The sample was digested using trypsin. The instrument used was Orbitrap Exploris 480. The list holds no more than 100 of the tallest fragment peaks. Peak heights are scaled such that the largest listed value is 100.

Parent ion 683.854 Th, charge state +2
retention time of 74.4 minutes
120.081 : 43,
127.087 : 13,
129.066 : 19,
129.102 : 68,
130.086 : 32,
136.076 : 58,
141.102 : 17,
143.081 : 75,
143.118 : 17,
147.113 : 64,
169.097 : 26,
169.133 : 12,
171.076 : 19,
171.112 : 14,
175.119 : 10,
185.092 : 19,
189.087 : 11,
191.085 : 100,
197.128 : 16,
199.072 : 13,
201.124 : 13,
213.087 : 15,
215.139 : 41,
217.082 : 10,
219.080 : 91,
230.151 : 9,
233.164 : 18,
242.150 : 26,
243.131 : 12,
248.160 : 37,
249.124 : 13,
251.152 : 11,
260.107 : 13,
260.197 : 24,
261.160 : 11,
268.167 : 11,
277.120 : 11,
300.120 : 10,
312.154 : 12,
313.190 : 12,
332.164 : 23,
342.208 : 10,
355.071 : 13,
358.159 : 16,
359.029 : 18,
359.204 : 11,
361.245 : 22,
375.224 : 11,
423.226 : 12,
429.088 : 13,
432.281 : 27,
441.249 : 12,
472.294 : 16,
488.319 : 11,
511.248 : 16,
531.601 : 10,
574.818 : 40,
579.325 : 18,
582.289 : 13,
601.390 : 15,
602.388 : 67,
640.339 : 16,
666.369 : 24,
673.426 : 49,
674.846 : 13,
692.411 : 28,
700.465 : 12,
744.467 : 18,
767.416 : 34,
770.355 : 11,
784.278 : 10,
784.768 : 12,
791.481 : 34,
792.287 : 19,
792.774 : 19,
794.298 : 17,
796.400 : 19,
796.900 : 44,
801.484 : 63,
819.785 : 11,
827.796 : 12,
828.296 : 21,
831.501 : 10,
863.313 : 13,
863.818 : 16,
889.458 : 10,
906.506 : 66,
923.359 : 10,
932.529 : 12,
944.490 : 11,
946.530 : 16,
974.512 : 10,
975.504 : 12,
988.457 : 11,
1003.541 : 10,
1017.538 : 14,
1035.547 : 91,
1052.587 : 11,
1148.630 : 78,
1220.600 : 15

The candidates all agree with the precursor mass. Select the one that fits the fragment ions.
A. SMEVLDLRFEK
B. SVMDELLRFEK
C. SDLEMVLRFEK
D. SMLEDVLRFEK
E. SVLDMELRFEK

SMLEDVLRFEK (D).

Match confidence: almost certain, 99%
Peak labels: 120.081 -> Imm-F | 129.102 -> y1-18 | 130.086 -> y1-17 | 147.113 -> y1 | 191.085 -> a2 | 219.080 -> b2 | 332.164 -> b3 | 358.159 -> int. LED | 423.226 -> y3 | 574.818 -> y9^2+ | 579.325 -> y4 | 640.339 -> y10^2+ | 674.846 -> parent-18^2+ | 692.411 -> y5 | 791.481 -> y6 | 906.506 -> y7 | 944.490 -> b8 | 1017.538 -> y8-18 | 1035.547 -> y8 | 1148.630 -> y9 | 1220.600 -> b10